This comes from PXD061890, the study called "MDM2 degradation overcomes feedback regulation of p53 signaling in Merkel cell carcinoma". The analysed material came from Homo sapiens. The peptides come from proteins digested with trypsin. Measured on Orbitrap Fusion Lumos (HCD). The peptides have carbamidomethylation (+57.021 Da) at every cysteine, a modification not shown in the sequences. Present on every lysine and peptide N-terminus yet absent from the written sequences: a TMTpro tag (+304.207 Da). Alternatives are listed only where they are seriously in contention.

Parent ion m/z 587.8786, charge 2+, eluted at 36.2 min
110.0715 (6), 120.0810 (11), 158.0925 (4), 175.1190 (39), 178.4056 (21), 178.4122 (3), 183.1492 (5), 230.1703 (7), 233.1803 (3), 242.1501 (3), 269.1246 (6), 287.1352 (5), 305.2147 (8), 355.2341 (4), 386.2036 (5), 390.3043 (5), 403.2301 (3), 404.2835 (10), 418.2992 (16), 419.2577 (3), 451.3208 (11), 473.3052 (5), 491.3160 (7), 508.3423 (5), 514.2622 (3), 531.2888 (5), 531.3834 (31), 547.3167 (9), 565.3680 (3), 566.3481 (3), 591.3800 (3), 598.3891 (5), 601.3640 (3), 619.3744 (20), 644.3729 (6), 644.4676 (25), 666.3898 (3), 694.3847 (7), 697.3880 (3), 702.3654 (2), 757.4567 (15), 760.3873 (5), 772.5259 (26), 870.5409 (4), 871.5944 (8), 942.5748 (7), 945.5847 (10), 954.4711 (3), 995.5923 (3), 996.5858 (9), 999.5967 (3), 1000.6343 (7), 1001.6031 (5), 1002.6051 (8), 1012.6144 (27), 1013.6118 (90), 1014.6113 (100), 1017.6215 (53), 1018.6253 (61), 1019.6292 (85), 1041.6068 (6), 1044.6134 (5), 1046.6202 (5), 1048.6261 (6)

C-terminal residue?
R = arginine.

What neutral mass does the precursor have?
First m/z − 1.00728, then × 2: 1173.743 Da.

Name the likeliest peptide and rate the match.
LLIQVER (0.99)

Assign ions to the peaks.
m/z 158.0925: y1-NH3
m/z 175.1190: y1
m/z 287.1352: y2-NH3
m/z 305.2147: tag ion
m/z 355.2341: internal-LIQ
m/z 386.2036: y3-NH3
m/z 390.3043: a1
m/z 403.2301: y3
m/z 418.2992: b1
m/z 514.2622: y4-NH3
m/z 531.2888: y4
m/z 531.3834: b2
m/z 644.3729: y5
m/z 644.4676: b3
m/z 757.4567: y6
m/z 772.5259: b4
m/z 871.5944: b5
m/z 1000.6343: b6